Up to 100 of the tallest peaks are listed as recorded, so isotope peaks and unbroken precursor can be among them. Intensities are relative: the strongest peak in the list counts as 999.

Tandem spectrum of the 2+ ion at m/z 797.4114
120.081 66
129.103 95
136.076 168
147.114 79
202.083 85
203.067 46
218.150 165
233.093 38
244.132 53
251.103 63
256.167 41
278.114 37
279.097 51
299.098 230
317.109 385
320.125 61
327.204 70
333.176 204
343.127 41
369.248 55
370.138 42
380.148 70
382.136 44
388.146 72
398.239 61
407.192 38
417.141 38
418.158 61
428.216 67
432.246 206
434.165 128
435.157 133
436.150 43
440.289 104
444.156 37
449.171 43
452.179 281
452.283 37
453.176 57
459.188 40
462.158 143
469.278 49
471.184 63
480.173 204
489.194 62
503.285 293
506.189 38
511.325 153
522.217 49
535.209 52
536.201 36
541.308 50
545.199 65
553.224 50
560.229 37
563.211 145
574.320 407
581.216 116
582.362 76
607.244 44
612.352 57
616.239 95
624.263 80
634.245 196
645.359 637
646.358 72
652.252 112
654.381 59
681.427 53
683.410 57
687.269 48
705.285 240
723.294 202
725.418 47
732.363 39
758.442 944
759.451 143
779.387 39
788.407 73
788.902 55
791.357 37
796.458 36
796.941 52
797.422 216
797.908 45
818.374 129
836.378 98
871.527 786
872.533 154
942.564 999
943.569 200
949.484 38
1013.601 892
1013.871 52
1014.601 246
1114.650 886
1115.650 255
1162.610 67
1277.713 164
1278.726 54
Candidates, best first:
- GGSDYTAAIIAAAVDAK (prob. 0.99)
Formula: C69H112N18O25
Error: +2.3 ppm
Bond coverage: 14 of 16
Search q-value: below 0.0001
Protein match: Aspartate kinase (Celly_2410, F0RHG1)
Location: 203-219
Order not fixed by the main ion series: G1-S3
Interpreted peaks: 147.114 (y1), 218.150 (y2), 333.176 (y3), 432.246 (y4), 503.285 (y5), 574.320 (y6), 645.359 (y7), 758.442 (y8), 871.527 (y9), 942.564 (y10), 1013.601 (y11), 1114.650 (y12), 1277.713 (y13), 202.083 (b3), 317.109 (b4), 480.173 (b5), 581.216 (b6), 652.252 (b7), 723.294 (b8), 836.378 (b9), 129.103 (y1-18), 299.098 (b4-18), 462.158 (b5-18), 563.211 (b6-18), 634.245 (b7-18), 705.285 (b8-18), 818.374 (b9-18), 452.179 (a5), 553.224 (a6), 624.263 (a7), 788.407 (precursor-18^2), 203.067 (internal-SD), 244.132 (internal-TAA), 251.103 (internal-DY-28), 256.167 (internal-AAI), 279.097 (internal-DY), 327.204 (internal-IAAA), 369.248 (internal-AAII), 380.148 (internal-DYT), 407.192 (internal-YTAA), 136.076 (Imm-Y), 646.358 (y7 isotope), 759.451 (y8 isotope), 788.902 (precursor-18^2 isotope), 872.533 (y9 isotope), 943.569 (y10 isotope), 1014.601 (y11 isotope), 1115.650 (y12 isotope), 1278.726 (y13 isotope)

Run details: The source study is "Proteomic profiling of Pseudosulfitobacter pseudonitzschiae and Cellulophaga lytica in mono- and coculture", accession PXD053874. Species in the dataset: Cellulophaga lytica and Pseudosulfitobacter pseudonitzschiae. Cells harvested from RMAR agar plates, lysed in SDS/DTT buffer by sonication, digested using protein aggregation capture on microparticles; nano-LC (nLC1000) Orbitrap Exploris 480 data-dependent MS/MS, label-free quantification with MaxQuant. Recorded for this sample: material: cells from agar colonies; medium: RMAR agar (1.2% agar). Proteins were cut into peptides with trypsin. The instrument in this experiment was Orbitrap Exploris 480; ions were fragmented by HCD.